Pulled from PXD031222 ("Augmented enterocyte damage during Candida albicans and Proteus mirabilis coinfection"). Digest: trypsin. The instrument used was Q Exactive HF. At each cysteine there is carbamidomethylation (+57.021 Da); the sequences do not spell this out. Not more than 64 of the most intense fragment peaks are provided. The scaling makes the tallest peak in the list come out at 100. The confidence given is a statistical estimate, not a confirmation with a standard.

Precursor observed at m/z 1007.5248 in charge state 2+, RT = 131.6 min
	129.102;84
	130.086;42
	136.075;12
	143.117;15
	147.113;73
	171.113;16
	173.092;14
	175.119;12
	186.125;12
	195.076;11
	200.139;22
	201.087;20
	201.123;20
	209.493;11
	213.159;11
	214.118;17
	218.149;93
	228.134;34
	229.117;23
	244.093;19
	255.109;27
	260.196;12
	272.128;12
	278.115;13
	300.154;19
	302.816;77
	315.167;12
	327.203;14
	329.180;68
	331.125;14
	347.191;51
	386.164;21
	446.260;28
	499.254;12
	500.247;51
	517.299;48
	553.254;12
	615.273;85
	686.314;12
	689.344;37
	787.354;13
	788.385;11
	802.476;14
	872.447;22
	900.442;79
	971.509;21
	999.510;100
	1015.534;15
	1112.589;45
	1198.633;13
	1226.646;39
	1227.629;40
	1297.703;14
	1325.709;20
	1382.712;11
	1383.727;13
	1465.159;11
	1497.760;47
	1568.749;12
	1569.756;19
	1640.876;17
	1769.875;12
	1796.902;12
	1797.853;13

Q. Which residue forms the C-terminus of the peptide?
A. K, that is, lysine.

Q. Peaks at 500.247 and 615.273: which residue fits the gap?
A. A difference of 115.026 is observed; it matches aspartate (D), residue mass 115.027.

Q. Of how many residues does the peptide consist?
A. The peptide has 19 residues.

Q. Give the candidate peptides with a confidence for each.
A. {"DRVEDATLVLNVGDAVEAK": 0.99}

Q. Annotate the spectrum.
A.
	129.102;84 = y1-H2O
	130.086;42 = y1-NH3
	136.075;12 = unknown
	143.117;15 = AV-CO internal
	147.113;73 = y1
	171.113;16 = AV internal
	173.092;14 = AT internal
	175.119;12 = unknown
	186.125;12 = NV-CO internal
	195.076;11 = unknown
	200.139;22 = y2-H2O
	201.087;20 = EA internal
	201.123;20 = y2-NH3
	209.493;11 = unknown
	213.159;11 = LV internal
	214.118;17 = NV internal
	218.149;93 = y2
	228.134;34 = LN internal
	229.117;23 = VE internal
	244.093;19 = GDA internal
	255.109;27 = b2-NH3
	260.196;12 = unknown
	272.128;12 = unknown
	278.115;13 = unknown
	300.154;19 = AVE internal
	302.816;77 = unknown
	315.167;12 = unknown
	327.203;14 = VLN internal
	329.180;68 = y3-H2O
	331.125;14 = unknown
	347.191;51 = y3
	386.164;21 = NVGD internal
	446.260;28 = y4
	499.254;12 = unknown
	500.247;51 = b4
	517.299;48 = y5
	553.254;12 = unknown
	615.273;85 = b5
	686.314;12 = b6
	689.344;37 = y7
	787.354;13 = b7
	788.385;11 = unknown
	802.476;14 = unknown
	872.447;22 = a8
	900.442;79 = b8
	971.509;21 = a9
	999.510;100 = b9
	1015.534;15 = y10
	1112.589;45 = b10
	1198.633;13 = unknown
	1226.646;39 = b11
	1227.629;40 = unknown
	1297.703;14 = a12
	1325.709;20 = b12
	1382.712;11 = b13
	1383.727;13 = unknown
	1465.159;11 = unknown
	1497.760;47 = b14
	1568.749;12 = unknown
	1569.756;19 = unknown
	1640.876;17 = unknown
	1769.875;12 = unknown
	1796.902;12 = b17
	1797.853;13 = unknown